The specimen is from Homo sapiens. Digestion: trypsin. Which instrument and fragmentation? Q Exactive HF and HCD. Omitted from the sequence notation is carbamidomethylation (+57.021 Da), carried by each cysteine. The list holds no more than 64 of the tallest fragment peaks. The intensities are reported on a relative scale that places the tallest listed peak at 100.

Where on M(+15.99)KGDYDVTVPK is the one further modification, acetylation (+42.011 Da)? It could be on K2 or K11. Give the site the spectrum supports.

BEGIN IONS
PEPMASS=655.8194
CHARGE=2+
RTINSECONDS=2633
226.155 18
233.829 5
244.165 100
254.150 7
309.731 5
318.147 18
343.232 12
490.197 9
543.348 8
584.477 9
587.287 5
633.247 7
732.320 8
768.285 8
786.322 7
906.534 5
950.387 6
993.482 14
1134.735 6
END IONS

Agreement with y2 at 244.165, b2 at 318.147 and y9 at 993.482 is found for K2 but not for K11. The modification lies on K2, hence M(+15.99)K(+42.01)GDYDVTVPK.

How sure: fairly high, 95%
Ion assignments: 244.165 -> y2, 226.155 -> y2-H2O, 318.147 -> b2, 993.482 -> y9, 343.232 -> y3, 490.197 -> b4, 768.285 -> b6, 543.348 -> y5, 254.150 -> b2-CH4SO, 950.387 -> b8-H2O